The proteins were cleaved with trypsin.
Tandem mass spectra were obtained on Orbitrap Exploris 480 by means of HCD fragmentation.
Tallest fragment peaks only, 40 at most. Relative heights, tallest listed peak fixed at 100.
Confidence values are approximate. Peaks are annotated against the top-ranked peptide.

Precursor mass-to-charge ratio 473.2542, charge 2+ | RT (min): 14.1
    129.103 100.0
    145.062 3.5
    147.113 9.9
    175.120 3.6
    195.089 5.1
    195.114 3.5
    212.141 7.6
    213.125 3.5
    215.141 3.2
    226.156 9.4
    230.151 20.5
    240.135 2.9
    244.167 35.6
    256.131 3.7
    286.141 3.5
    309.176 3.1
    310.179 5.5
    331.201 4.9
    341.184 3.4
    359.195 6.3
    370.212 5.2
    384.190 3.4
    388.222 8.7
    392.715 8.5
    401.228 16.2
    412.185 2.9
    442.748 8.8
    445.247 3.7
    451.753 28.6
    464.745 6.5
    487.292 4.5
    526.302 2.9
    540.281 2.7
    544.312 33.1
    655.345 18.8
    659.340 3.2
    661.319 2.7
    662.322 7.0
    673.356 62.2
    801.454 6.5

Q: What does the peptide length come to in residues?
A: It contains 9 residues.

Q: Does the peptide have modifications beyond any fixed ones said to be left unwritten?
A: Yes, this peptide carries carbamylation on the N-terminus.

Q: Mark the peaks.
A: 147.113 (y1), 244.167 (y2), 331.201 (y3), 388.222 (y4), 487.292 (y5), 544.312 (y6), 673.356 (y7), 801.454 (y8), 401.228 (y8^2), 145.062 (b1), 129.103 (y1-H2O), 226.156 (y2-H2O), 370.212 (y4-H2O), 526.302 (y6-H2O), 655.345 (y7-H2O), 392.715 (y8-NH3^2), 256.131 (b2-NH3), 384.190 (b3-H2O), 540.281 (b5-H2O), 464.745 (p-NH3^2), 286.141 (internal EGV), 341.184 (internal VGSP)

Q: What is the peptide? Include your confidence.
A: (+43.01)-TKEGVGSPK
Estimated probability: 90%

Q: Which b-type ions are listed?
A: b1.